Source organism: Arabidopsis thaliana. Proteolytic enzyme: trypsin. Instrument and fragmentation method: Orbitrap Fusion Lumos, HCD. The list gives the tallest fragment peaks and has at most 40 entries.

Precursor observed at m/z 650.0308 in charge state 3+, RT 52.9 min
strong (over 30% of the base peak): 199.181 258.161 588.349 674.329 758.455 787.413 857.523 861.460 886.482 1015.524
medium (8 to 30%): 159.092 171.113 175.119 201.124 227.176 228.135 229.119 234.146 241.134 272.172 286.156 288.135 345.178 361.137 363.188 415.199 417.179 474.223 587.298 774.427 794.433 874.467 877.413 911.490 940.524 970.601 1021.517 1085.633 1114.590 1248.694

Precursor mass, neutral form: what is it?
The neutral mass is 1947.071 Da, from (m/z − 1.00728) × 3.

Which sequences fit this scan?
LLSSGELYDIVGIPTSKR (confidence 99%)

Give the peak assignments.
171.113 [int. GI] | 175.119 [y1] | 199.181 [a2] | 201.124 [int. LS] | 227.176 [b2] | 229.119 [int. DI] | 345.178 [int. LSSG] | 361.137 [int. SSGE] | 588.349 [y5] | 758.455 [y7] | 774.427 [y14(2+)] | 857.523 [y8] | 861.460 [y16(2+)] | 970.601 [y9] | 1085.633 [y10] | 1248.694 [y11]
Further peaks fit a co-eluting peptide: WVEVISWEPR [z=2] - 272.172 [y2] | 286.156 [b2] | 415.199 [b3] | 587.298 [y4] | 674.329 [y5] | 787.413 [y6] | 886.482 [y7] | 1015.524 [y8] | 1114.590 [y9]